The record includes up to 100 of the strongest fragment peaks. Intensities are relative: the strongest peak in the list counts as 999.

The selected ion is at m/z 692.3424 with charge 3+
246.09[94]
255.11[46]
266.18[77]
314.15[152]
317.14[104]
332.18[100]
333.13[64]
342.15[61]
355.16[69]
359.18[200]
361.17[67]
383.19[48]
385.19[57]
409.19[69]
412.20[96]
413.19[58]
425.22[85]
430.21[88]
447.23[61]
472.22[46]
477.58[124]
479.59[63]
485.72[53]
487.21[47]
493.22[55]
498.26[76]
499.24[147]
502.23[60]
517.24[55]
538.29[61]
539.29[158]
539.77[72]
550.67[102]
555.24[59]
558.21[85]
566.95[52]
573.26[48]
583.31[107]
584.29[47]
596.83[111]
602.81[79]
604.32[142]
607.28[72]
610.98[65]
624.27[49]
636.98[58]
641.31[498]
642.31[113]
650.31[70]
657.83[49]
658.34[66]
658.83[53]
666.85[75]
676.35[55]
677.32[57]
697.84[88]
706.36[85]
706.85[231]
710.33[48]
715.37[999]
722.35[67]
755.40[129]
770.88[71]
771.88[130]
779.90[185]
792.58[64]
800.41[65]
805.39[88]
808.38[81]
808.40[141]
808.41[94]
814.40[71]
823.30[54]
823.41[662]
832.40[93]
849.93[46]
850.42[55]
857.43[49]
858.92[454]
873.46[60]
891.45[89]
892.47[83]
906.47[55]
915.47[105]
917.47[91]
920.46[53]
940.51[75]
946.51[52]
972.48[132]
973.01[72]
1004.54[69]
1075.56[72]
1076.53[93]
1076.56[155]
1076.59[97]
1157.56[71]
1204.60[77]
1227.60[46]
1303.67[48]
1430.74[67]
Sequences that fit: {"MNLASEPQEALHIGSAHNR": 0.99}
Modifications: none; Intensity explained: 53%; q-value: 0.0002; Measured neutral mass: 2074.005 Da
Assignments: [(584.29, "y5"), (641.31, "y6"), (891.45, "y8"), (1004.54, "y9"), (1075.56, "y10"), (538.29, "y10^2+"), (1204.60, "y11"), (602.81, "y11^2+"), (666.85, "y12^2+"), (715.37, "y13^2+"), (779.90, "y14^2+"), (823.41, "y15^2+"), (858.92, "y16^2+"), (915.47, "y17^2+"), (972.48, "y18^2+"), (246.09, "b2"), (359.18, "b3"), (430.21, "b4"), (517.24, "b5"), (409.19, "y3-NH3"), (873.46, "y8-H2O"), (657.83, "y12-H2O^2+"), (658.34, "y12-NH3^2+"), (706.36, "y13-H2O^2+"), (706.85, "y13-NH3^2+"), (770.88, "y14-H2O^2+"), (814.40, "y15-H2O^2+"), (849.93, "y16-H2O^2+"), (850.42, "y16-NH3^2+"), (906.47, "y17-H2O^2+"), (342.15, "b3-NH3"), (412.20, "b4-H2O"), (413.19, "b4-NH3"), (499.24, "b5-H2O"), (355.16, "int EPQ"), (539.29, "int PQEAL")]

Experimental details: Organism: Ovis aries. Proteolysis: trypsin. The mass spectrometer was timsTOF Pro.